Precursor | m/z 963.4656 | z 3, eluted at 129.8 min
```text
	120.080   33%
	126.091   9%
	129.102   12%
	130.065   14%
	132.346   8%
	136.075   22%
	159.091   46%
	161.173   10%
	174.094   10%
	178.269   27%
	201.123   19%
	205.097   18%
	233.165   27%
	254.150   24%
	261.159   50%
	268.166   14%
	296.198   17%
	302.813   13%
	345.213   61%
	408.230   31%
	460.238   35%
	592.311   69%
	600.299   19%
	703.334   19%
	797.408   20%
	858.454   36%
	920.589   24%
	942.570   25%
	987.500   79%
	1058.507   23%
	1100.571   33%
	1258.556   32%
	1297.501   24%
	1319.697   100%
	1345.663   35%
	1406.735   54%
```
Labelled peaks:
ion	m/z
y3 +PTK	345.213
y4 +D	460.238
y8	858.454
y9 +E	987.500
y10 +L	1100.571
y12 +NM	1345.663
b13	1258.556
y1-18	129.102
internal PGV	254.150
immonium F	120.080
immonium W	159.091
Top hit: AEPGVGFNAATNEWVNMLEEGIVDPTK - 90%
Modifications: none | Calculated mass: 2887.3698 Da | Share of listed intensity explained: 39% | Cleavages seen: 7 of 26 | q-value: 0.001 | Neutral mass: 2887.375 Da | Peptide ends: one end was not made by the enzyme | Stretches of unproven order: A1-E13, W14-V15, N16-M17, E20-V23, P25-K27

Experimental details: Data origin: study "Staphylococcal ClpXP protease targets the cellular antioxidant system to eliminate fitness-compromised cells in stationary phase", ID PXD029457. Species: Staphylococcus aureus. Protease for the digest: trypsin. The mass spectrometer used for acquisition was Orbitrap Fusion Lumos.